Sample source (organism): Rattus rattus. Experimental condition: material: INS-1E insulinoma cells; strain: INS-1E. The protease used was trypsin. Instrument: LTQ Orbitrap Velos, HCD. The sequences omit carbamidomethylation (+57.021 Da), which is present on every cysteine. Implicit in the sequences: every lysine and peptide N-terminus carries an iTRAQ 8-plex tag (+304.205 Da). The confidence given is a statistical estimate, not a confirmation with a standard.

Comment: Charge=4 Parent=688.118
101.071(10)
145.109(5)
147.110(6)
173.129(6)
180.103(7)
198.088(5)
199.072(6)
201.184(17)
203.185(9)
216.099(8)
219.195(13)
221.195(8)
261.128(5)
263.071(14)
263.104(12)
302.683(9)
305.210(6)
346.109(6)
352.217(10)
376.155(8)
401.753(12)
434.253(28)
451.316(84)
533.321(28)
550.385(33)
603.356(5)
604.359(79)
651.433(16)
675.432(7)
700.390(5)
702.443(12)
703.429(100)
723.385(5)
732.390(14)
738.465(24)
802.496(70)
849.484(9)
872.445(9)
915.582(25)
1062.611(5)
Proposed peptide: EVAVVLM(ox)DTQGAFDSQSTVK (confidence 99%)
Formula: C105[13C]14H197N29[15N]2O40S
Share of listed intensity explained: 77%
Bonds covered: 11 of 19
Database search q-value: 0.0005
Measured neutral mass: 2748.443 Da
Residues whose order the peaks leave open: D8-Q16
Ions assigned: 101.071: immonium Q, 198.088: int(SQ-H2O), 216.099: int(SQ), 261.128: int(LM(ox)), 263.071: int(M(ox)D), 263.104: int(FD), 305.210: tag ion, 376.155: int(LM(ox)D), 434.253: b1, 451.316: y1, 533.321: b2, 550.385: y2, 604.359: b3, 651.433: y3, 675.432: a4, 703.429: b4, 738.465: y4, 802.496: b5, 915.582: b6, 1062.611: b7